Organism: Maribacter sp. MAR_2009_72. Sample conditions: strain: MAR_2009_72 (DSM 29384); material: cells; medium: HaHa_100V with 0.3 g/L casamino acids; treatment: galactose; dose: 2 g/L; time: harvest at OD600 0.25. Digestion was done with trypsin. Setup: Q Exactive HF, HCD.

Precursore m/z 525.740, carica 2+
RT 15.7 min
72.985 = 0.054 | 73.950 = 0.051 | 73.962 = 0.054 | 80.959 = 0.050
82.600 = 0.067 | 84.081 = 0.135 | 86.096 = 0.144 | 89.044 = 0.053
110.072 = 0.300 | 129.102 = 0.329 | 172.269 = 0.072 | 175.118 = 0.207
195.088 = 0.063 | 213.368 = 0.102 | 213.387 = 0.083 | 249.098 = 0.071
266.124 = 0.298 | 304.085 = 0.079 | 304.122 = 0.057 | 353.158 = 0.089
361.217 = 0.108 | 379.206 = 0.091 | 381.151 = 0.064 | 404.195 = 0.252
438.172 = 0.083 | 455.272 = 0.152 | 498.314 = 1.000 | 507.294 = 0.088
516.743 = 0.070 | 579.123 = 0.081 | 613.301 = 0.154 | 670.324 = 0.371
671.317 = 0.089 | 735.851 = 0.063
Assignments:
175.118,y1
361.217,y3
613.301,y5
670.324,y6
404.195,y7^2
381.151,b4
438.172,b5
353.158,a4
110.072,imm. H
Assignment: GGEHGHDSVR, 0.99
Mods: none; Calculated mass: 1049.4639 Da; Bonds covered: 5 of 9; Neutral mass: 1049.465 Da; Peptide ends: one end was not made by the enzyme; Order taken from the database: G1-E3, H6-D7, S8-V9